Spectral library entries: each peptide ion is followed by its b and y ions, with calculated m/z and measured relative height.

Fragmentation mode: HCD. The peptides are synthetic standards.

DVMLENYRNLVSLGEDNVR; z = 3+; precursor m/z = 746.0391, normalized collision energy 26
175.119	2	y1
215.103	18	b2
346.143	18	b3
388.230	4	y3
401.706	5	y7(2+)
445.222	4	y8(2+)
459.227	7	b4
494.757	1	y9(2+)
503.257	6	y4
511.242	1	b8(2+)
568.264	15	b9(2+)
588.270	4	b5
624.806	30	b10(2+)
632.300	11	y5
674.340	6	b11(2+)
686.371	3	y12(2+)
689.321	72	y6
702.313	1	b6
717.856	6	b12(2+)
767.902	4	y13(2+)
802.405	15	y7
824.924	14	y14(2+)
889.437	100	y8
945.987	27	y16(2+)
988.506	13	y9
1011.507	27	y17(2+)
1021.477	2	b8
1135.520	10	b9
1248.604	12	b10
1347.673	4	b11
1434.705	2	b12

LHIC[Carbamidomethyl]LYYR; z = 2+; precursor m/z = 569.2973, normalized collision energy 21
175.119	4	y1
251.150	100	b2
338.182	4	y2
364.234	33	b3
501.246	6	y3
512.755	75	y7(2+)
524.265	4	b4
614.330	6	y4
637.349	4	b5
774.360	39	y5
800.412	3	b6
887.444	88	y6
963.476	2	b7

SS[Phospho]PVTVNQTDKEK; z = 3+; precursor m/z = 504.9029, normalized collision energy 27
147.113	9	y1
202.629	9	y3(2+)
255.038	29	b2
276.155	4	y2
310.666	2	y5(2+)
374.695	4	y6(2+)
404.250	8	y3
431.717	16	y7(2+)
451.159	1	b4
481.251	11	y8(2+)
519.277	16	y4
531.775	57	y9(2+)
581.309	44	y10(2+)
620.325	32	y5
629.836	100	y11(2+)
713.335	2	y12(2+)
748.384	11	y6
862.427	15	y7
961.495	4	y8
1062.543	11	y9
1161.611	1	y10

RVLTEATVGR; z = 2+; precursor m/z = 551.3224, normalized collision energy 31
175.119	81	y1
232.140	12	y2
256.177	7	b2
331.209	4	y3
335.698	4	b6(2+)
386.222	7	b7(2+)
432.257	5	y4
503.294	74	y5
599.351	54	b5
632.336	15	y6
670.388	29	b6
733.384	40	y7
771.436	59	b7
846.468	64	y8
927.526	61	b9
945.536	100	y9

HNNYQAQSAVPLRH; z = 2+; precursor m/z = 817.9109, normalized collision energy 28
156.077	8	y1
252.109	51	b2
312.178	5	y2
366.152	13	b3
425.262	1	y3
522.315	100	y4
529.215	16	b4
621.383	12	y5
635.339	2	y11(2+)
657.274	16	b5
692.420	8	y6
728.311	12	b6
740.376	39	b13(2+)
749.381	85	y13(2+)
779.452	20	y7
856.370	11	b7
907.511	17	y8
943.402	3	b8
978.548	26	y9
1014.439	10	b9
1106.607	23	y10
1113.507	45	b10
1269.670	16	y11
1323.644	2	b12
1383.713	33	y12
1479.745	3	b13
1497.756	14	y13

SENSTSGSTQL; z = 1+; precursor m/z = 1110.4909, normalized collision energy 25
217.082	3	b2
260.160	23	y2
331.125	13	b3
361.208	17	y3
418.157	15	b4
448.240	7	y4
505.262	29	y5
519.205	16	b5
592.294	100	y6
606.237	27	b6
663.258	32	b7
693.341	46	y7
750.290	57	b8
851.338	43	b9
894.416	44	y9
979.396	82	b10
1023.459	2	y10

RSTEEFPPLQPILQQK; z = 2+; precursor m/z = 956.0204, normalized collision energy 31
147.113	9	y1
275.171	21	y2
403.230	17	y3
472.727	8	b8(2+)
474.231	7	b4
516.314	38	y4
529.269	5	b9(2+)
581.353	5	y10(2+)
593.299	15	b10(2+)
603.273	29	b5
641.825	14	b11(2+)
698.367	6	b12(2+)
726.451	69	y6
750.342	71	b6
754.909	4	b13(2+)
847.394	10	b7
854.509	2	y7
1057.531	33	b9
1064.646	6	y9
1161.699	23	y10
1185.590	100	b10
1308.767	3	y11
1395.727	15	b12
1508.811	13	b13
1636.869	6	b14

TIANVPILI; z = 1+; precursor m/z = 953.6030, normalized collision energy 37
132.102	2	y1
215.139	100	b2
245.186	47	y2
286.176	50	b3
358.270	4	y3
400.219	47	b4
455.323	26	y4
499.287	25	b5
596.340	2	b6

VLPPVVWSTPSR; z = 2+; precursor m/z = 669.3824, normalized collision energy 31
213.160	2	b2
514.780	7	y9(2+)
547.283	4	y5
563.306	100	y10(2+)
733.363	7	y6
832.431	7	y7
931.500	3	y8
1028.552	10	y9
1125.605	8	y10

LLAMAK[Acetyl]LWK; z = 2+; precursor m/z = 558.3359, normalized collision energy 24
147.113	5	y1
227.175	42	b2
298.213	12	b3
333.192	5	y2
409.733	2	y6(2+)
429.253	1	b4
445.252	6	y7(2+)
446.276	3	y3
500.290	1	b5
501.794	5	y8(2+)
616.382	5	y4
670.396	2	b6
687.419	15	y5
783.480	2	b7
818.459	21	y6
889.496	100	y7
969.559	3	b8
1002.581	9	y8

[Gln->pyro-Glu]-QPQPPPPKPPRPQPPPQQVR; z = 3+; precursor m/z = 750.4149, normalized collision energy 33
175.119	9	y1
209.092	10	b2
337.151	100	b3
411.235	2	y7(2+)
434.203	16	b4
601.841	1	y10(2+)
602.335	3	b11(2+)
650.368	2	y11(2+)
650.862	2	b12(2+)
698.894	46	y12(2+)
714.891	2	b13(2+)
724.410	2	y6
762.942	5	y13(2+)
811.468	39	y14(2+)
821.463	6	y7
859.994	85	y15(2+)
908.521	74	y16(2+)
949.521	1	y8
957.047	33	y17(2+)
1021.076	2	y18(2+)
1046.574	5	y9

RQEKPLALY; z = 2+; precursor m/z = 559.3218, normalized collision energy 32
182.081	23	y1
271.656	2	b4(2+)
285.167	7	b2
295.165	36	y2
320.182	11	b5(2+)
366.202	2	y3
376.724	24	b6(2+)
412.243	100	b7(2+)
414.210	38	b3
468.785	75	b8(2+)
542.305	71	b4
576.339	6	y5
639.357	4	b5
752.441	42	b6
823.478	67	b7
833.477	1	y7
936.562	8	b8

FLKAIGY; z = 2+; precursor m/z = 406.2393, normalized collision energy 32
182.081	100	y1
239.103	57	y2
261.160	14	b2
352.187	12	y3
389.255	7	b3
423.224	3	y4
460.292	42	b4
551.319	68	y5
573.376	7	b5
630.397	8	b6
664.403	24	y6